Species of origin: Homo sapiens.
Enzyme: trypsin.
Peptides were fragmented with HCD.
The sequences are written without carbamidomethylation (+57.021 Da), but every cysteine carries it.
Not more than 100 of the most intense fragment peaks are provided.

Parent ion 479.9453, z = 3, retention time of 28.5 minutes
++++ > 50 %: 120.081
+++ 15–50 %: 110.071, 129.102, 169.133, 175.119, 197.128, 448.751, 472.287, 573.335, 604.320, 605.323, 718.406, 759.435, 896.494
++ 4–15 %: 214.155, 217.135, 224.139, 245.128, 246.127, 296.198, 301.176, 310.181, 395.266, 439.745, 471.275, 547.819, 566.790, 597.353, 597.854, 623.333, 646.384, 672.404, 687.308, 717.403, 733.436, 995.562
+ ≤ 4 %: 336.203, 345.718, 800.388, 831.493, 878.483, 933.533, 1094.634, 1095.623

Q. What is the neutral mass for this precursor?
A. 1436.814 Da, i.e. (m/z − 1.00728) × 3.

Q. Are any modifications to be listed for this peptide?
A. No, there is none to report.

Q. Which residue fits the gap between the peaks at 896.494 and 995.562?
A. The residue matching the gap of 99.068 is valine (V), residue mass 99.068.

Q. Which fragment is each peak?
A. y1 +R 175.119; y4 +PSL 472.287; y5 +T 573.335; y6 +V 672.404; y7 +S 759.435; y8 +H 896.494; y8²⁺ 448.751; y9 +V 995.562; y10 +V 1094.634; y10²⁺ 547.819; y11²⁺ +V 597.353; b2 +FP 245.128; y8-H2O 878.483; y8-H2O²⁺ 439.745; a2 217.135; PV-CO internal 169.133; PV internal 197.128; PVV internal 296.198; VVH internal 336.203; PVVV internal 395.266; immonium H 110.071; immonium F 120.081; y11²⁺+i 597.854

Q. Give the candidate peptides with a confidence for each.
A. FPVVVHSVTPSLR (prob. 99%)

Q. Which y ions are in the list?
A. y1, y4, y5, y6, y7, y8, y9, y10 and y11.

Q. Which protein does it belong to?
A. Phosphatidylinositol 4-kinase alpha (PI4KA, P42356), residues 496 to 508.